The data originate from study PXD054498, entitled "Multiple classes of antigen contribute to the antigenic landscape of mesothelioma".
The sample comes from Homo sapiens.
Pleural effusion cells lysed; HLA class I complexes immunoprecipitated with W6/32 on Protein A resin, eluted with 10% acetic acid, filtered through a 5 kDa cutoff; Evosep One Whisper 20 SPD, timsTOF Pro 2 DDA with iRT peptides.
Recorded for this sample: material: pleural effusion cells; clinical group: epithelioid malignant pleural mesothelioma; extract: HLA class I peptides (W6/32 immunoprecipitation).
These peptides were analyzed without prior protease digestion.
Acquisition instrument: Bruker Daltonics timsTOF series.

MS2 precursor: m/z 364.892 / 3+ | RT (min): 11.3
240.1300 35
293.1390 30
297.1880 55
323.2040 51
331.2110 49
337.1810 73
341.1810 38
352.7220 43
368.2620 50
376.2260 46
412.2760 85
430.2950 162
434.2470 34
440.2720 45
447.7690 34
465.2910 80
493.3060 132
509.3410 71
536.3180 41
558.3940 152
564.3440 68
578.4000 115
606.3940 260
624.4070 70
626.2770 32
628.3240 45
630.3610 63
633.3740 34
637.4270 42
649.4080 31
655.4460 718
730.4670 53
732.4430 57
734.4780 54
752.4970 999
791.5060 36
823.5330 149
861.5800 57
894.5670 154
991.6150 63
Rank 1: TPAAPPKAVLK
Assignment confidence: firm
Formula: C51H89N13O13
Monoisotopic mass: 1091.6703 Da
Observed mass: 1091.654 Da
Order taken from the database: A8-K11
Annotation: 240.1300 PAA internal, 297.1880 PKA internal, 323.2040 PPK internal, 331.2110 y10^3, 337.1810 PAAP internal, 341.1810 b4, 412.2760 y8^2, 430.2950 y4, 493.3060 PPKAV internal, 509.3410 PKAVL internal, 558.3940 y5, 606.3940 PPKAVL internal, 655.4460 y6, 752.4970 y7, 823.5330 y8, 894.5670 y9, 991.6150 y10